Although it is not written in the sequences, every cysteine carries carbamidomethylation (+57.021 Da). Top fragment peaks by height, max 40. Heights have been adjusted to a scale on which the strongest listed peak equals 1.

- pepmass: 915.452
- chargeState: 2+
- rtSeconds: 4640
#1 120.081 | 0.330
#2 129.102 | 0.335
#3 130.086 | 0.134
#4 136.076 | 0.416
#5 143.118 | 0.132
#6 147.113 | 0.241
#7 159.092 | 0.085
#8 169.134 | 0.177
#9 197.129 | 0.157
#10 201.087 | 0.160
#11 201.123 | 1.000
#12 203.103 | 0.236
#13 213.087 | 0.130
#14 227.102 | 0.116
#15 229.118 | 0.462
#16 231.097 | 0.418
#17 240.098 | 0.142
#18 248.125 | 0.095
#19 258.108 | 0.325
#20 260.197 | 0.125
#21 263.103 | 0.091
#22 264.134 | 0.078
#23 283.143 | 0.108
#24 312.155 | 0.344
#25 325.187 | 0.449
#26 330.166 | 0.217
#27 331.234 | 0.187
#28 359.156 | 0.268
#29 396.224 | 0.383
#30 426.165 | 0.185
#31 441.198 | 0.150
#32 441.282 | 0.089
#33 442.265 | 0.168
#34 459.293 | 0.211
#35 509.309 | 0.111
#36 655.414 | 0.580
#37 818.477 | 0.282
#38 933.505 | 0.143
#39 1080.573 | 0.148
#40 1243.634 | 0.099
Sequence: DITEQYFDYPVQALK
Assignment confidence: confident
PTMs: none
Chemical formula: C85H124N18O27
Calculated monoisotopic mass: 1828.8883 Da
Bond coverage: 11 of 14
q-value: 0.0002
Neutral mass: 1828.889 Da
Marked peaks:
m/z 120.081: imm(F)
m/z 129.102: y1-H2O
m/z 130.086: y1-NH3
m/z 136.076: imm(Y)
m/z 147.113: y1
m/z 169.134: int(PV-CO)
m/z 197.129: int(PV)
m/z 201.123: a2
m/z 203.103: int(TE-CO)
m/z 213.087: int(TE-H2O)
m/z 229.118: b2
m/z 231.097: int(TE)
m/z 240.098: int(EQ-H2O)
m/z 258.108: int(EQ)
m/z 260.197: y2
m/z 263.103: int(FD)
m/z 312.155: b3-H2O
m/z 325.187: int(PVQ)
m/z 330.166: b3
m/z 331.234: y3
m/z 359.156: int(TEQ)
m/z 396.224: int(PVQA)
m/z 426.165: int(YFD)
m/z 441.198: b4-H2O
m/z 441.282: y4-H2O
m/z 442.265: y4-NH3
m/z 459.293: y4
m/z 509.309: int(PVQAL)
m/z 655.414: y6
m/z 818.477: y7
m/z 933.505: y8
m/z 1080.573: y9
m/z 1243.634: y10

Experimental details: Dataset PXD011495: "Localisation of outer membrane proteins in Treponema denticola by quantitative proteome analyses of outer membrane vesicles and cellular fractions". The sample was obtained from Treponema denticola ATCC 35405. Sample details: strain: ATCC 35405. The protease used was trypsin. Note that the instrument was Q Exactive.